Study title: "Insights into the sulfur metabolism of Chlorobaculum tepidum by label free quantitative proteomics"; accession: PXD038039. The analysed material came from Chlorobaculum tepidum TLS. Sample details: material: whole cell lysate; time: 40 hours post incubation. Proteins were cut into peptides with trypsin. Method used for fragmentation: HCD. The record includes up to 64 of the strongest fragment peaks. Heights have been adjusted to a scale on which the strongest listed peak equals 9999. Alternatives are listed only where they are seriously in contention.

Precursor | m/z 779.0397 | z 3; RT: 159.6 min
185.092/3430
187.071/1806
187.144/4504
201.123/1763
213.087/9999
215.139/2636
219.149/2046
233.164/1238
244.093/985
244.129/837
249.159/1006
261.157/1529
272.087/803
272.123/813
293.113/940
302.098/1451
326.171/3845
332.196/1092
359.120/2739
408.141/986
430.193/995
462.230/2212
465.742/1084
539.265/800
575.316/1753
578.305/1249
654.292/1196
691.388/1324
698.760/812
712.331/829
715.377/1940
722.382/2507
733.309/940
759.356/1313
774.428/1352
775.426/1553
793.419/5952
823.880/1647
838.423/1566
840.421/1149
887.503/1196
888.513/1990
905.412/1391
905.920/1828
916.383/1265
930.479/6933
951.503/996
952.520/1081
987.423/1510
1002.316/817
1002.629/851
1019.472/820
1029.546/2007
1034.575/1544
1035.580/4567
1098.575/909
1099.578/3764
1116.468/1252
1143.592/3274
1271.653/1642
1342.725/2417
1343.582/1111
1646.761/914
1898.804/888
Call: SLPDLYEDMQNVHAFIGTER
Assignment confidence: 99%
Competing matches: none found
PTMs: none | From protein: Mannose-1-phosphate guanylyltransferase, putative (CT2159, Q8KAK1) | Organism: Chlorobaculum tepidum | Precursor neutral mass: 2334.097 Da
Peak identities: 930.479 (y8); 793.419 (y7); 326.171 (int(LPD)); 1143.592 (y10); 722.382 (y6); 462.230 (y4); 1029.546 (y9); 905.920 (y15++ 13C); 201.123 (b2); 575.316 (y5); 823.880 (y14++); 1271.653 (y11); 905.412 (y15++); 759.356 (y13++); 332.196 (int(AFI)); 465.742 (y8++); 408.141 (int(YED)); 1646.761 (y14); 712.331 (y18+++); 1019.472 (y17++)